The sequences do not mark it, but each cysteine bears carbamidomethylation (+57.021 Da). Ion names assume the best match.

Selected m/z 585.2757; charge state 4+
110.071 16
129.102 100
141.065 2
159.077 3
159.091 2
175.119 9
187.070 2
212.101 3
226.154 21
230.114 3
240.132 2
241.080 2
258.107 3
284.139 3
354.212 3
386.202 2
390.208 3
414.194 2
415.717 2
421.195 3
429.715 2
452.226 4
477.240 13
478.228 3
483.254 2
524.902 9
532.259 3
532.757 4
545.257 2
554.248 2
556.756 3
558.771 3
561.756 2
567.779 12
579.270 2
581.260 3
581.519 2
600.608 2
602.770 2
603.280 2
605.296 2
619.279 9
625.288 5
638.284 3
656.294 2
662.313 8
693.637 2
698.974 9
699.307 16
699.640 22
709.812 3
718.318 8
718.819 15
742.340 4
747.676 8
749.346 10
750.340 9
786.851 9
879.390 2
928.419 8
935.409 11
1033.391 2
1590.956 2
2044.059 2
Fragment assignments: {"175.119": "y1 +R", "390.208": "y3 +TN", "477.240": "y4 +S", "605.296": "y5 +Q", "662.313": "y6 +G", "749.346": "y7 +S", "935.409": "y9 +GE", "532.259": "y10^2 +K", "567.779": "y11^2 +A", "625.288": "y12^2 +N[Deamidated]", "718.318": "y14^2 +GE", "786.851": "y15^2 +H", "524.902": "y15^3", "928.419": "y17^2 +PW", "619.279": "y17^3", "747.676": "y20^3 +KQE", "226.154": "b2 +PK", "354.212": "b3 +Q", "483.254": "b4 +E", "452.226": "b7^2 +PWH", "545.257": "b9^2 +GE", "602.770": "b10^2 +N[Deamidated]", "638.284": "b11^2 +A", "558.771": "y11-H2O^2", "709.812": "y14-NH3^2", "159.077": "int. GE-CO", "187.070": "int. GE", "230.114": "int. QE-CO", "258.107": "int. QE", "284.139": "int. PW", "386.202": "int. KQE", "421.195": "int. PWH", "110.071": "H immonium", "159.091": "W immonium", "532.757": "y10^2+i"}
Best candidate: PKQEPWHGEN[Deamidated]AKGESGQSTNR - 0.99
Precursor mass error: +0.1 ppm
Intensity explained: 49%
Cleavages seen: 16 of 20
Taxon: Homo sapiens

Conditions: This one is from Homo sapiens. Precursors were fragmented using HCD.